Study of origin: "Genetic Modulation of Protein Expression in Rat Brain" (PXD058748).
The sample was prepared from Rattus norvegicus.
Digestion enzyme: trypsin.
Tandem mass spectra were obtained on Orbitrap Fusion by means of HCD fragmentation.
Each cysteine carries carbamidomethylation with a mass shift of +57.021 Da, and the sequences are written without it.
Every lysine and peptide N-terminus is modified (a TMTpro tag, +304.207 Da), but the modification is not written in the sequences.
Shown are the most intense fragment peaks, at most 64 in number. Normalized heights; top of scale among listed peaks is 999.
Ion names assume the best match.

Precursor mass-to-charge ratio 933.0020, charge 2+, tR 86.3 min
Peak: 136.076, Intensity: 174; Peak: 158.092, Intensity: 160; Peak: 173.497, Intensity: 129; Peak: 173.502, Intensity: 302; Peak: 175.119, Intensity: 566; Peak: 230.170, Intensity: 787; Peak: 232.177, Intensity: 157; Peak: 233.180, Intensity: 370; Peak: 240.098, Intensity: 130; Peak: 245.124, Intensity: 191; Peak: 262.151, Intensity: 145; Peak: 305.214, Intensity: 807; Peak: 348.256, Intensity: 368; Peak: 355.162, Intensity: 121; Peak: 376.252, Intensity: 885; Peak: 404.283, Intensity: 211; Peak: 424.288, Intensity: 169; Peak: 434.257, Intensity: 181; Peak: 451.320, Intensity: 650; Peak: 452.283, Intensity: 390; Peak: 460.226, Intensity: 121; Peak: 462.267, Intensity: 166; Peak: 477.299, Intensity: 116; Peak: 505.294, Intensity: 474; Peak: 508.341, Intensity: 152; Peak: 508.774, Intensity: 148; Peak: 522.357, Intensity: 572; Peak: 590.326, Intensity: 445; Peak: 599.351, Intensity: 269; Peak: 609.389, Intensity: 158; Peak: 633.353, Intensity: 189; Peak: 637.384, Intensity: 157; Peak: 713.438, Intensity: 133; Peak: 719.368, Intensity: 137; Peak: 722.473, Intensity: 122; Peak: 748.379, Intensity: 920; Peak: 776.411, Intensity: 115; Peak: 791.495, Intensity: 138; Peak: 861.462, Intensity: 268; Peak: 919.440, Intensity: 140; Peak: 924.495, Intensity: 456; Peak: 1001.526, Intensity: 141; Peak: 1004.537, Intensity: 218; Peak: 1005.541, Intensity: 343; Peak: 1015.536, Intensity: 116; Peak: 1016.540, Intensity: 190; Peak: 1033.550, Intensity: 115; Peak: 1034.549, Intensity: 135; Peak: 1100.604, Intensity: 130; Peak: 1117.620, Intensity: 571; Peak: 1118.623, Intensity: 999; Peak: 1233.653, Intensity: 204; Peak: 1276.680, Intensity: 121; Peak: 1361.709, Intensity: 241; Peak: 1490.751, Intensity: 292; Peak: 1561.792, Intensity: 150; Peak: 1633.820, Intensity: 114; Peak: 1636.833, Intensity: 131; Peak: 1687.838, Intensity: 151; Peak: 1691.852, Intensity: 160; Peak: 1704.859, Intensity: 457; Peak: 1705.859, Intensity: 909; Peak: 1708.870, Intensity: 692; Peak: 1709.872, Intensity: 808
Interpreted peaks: y1-NH3 (158.092), y1 (175.119), y2-NH3 (245.124), y2 (262.151), whole tag (305.214), a1 (348.256), b1 (376.252), y4 (462.267), a2 (477.299), b2 (505.294), y5 (590.326), b3 (633.353), y6 (719.368), b4 (748.379), b5 (861.462), p-NH3(2+) (924.495), y9 (1004.537), b7-H2O (1015.536), b7 (1033.550), b7 isotope (1034.549), y10-NH3 (1100.604), y10 (1117.620)
Sequence: AEQDIATLEQSISR
Confidence: 0.99
Mods: only the fixed ones; Elemental formula: C72[13C]7H134N20[15N]2O29; Calculated mass: 1863.9863 Da; Precursor error: +1.7 ppm; Explained intensity: 39%; From protein: Leucine-rich repeat flightless-interacting protein 2 (Lrrfip2, Q4V7E8); Species: Rattus norvegicus; Neutral mass: 1863.989 Da; Order not shown by the fragments: A6-T7, S11-I12